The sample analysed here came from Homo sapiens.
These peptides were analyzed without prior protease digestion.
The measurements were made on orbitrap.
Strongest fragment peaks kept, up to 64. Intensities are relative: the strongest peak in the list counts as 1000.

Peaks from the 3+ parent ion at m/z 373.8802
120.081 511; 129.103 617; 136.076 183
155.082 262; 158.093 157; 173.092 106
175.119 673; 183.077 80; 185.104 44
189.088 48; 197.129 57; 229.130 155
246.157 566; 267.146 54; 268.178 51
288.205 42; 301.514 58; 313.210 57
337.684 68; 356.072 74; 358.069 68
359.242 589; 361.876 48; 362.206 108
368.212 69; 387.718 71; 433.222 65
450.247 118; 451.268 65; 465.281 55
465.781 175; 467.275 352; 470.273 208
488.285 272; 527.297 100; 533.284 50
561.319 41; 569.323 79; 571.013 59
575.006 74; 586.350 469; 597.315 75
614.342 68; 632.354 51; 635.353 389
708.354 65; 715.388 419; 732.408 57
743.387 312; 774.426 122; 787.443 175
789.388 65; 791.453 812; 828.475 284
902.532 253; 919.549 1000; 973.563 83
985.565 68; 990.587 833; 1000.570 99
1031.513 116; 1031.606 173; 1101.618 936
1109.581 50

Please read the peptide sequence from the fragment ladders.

For precursor m/z 373.8802 and charge 3+: neutral mass 1118.619 Da.

Here is the y series, read from the C-terminus and starting from water plus a proton (19.018):
y1 175.119: +156.101 = R
y2 246.157: +71.038 = A
y3 359.242: +113.085 = L/I
y4 488.285: +129.043 = E
y5 635.353: +147.068 = F
y6 791.453: +156.100 = R
y7 919.549: +128.096 = K
y8 990.587: +71.038 = A
Interval from the last y ion to the full peptide (MH+): 129.04 = E

For the matched peptide, EAKRFEIAR, the calculated mass is 1118.620 Da. Note that the steps do not separate L from I.

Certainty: 99%
Ions assigned:
120.081 Imm-F
158.093 y1-NH3
173.092 a2
175.119 y1
183.077 b2-H2O
229.130 y2-NH3
246.157 y2
359.242 y3
387.718 y6-NH3^2+
433.222 int(RFE)
467.275 b4-H2O
470.273 y4-H2O
488.285 y4
561.319 int(KRFE)
614.342 b5-H2O
632.354 b5
635.353 y5
743.387 b6-H2O
774.426 y6-NH3
791.453 y6
919.549 y7
973.563 y8-NH3
990.587 y8